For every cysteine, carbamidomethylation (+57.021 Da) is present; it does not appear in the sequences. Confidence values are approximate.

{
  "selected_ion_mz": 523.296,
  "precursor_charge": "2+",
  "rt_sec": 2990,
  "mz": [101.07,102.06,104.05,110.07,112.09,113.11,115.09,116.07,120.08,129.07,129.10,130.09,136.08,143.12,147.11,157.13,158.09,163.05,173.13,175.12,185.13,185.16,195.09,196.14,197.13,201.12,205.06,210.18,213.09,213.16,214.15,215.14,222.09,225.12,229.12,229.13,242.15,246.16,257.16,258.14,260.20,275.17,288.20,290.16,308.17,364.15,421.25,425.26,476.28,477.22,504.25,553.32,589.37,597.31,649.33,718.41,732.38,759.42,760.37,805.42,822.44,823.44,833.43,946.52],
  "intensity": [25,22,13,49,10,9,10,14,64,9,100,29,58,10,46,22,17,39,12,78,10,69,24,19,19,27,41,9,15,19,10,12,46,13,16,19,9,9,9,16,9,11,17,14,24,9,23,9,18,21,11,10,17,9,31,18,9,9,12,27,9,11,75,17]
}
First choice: VLDELTLSR
How sure: 99%
PTMs: none | Molecular formula: C45H80N12O16 | Share of listed intensity explained: 25% | Bond coverage: 6 of 8 | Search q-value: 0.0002 | Neutral mass: 1044.577 Da | Residues whose order the peaks leave open: T6-S8
Assigned peaks: 102.06 -> E immonium; 112.09 -> R-NH3 immonium; 158.09 -> y(1)-NH3; 175.12 -> y(1); 185.16 -> a(2); 213.16 -> b(2); 476.28 -> y(4); 589.37 -> y(5); 718.41 -> y(6); 833.43 -> y(7); 946.52 -> y(8)

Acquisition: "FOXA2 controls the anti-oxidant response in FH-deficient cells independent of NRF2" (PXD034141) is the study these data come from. The sample originates from Mus musculus. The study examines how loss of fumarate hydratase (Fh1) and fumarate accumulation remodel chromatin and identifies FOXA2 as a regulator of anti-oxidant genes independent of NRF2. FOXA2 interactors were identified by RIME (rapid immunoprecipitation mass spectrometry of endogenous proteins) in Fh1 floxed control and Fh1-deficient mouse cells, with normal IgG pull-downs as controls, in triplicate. The sample: strain: Fh1-/- clone 1 cell line; material: cells; genotype: Fh1 knockout; time: 48 hours culture; extract: RIME immunoprecipitation, on-bead tryptic digest. Digest: trypsin. Spectra were recorded on Q Exactive HF using HCD fragmentation.